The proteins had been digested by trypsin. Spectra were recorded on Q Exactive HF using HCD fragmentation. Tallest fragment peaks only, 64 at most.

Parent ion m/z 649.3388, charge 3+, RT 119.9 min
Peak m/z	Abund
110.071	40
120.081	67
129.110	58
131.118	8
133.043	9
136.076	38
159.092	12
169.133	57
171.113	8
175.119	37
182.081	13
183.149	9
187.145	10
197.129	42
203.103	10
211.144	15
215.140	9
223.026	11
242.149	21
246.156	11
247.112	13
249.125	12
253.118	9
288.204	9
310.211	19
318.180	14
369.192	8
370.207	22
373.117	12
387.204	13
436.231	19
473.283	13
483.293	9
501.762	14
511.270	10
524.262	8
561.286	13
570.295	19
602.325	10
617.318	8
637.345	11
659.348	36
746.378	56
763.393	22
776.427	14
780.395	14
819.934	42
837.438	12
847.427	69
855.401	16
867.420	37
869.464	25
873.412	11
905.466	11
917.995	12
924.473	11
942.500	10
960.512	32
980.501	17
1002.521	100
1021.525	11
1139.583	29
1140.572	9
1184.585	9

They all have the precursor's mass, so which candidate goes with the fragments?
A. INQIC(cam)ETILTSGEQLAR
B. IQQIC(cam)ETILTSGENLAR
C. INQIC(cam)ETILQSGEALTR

Option B, IQQIC(cam)ETILTSGENLAR.

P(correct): 99%
Peaks accounted for:
847.427: y(8)
746.378: y(7)
175.119: y(1)
659.348: y(6)
960.512: y(9)
370.207: b(3)
242.149: b(2)
855.401: b(7)-H2O
780.395: y(14)-NH3^2+
473.283: y(4)
873.412: b(7)
246.156: y(2)
602.325: y(5)
942.500: y(9)-H2O
483.293: b(4)
133.043: Imm-C(cam)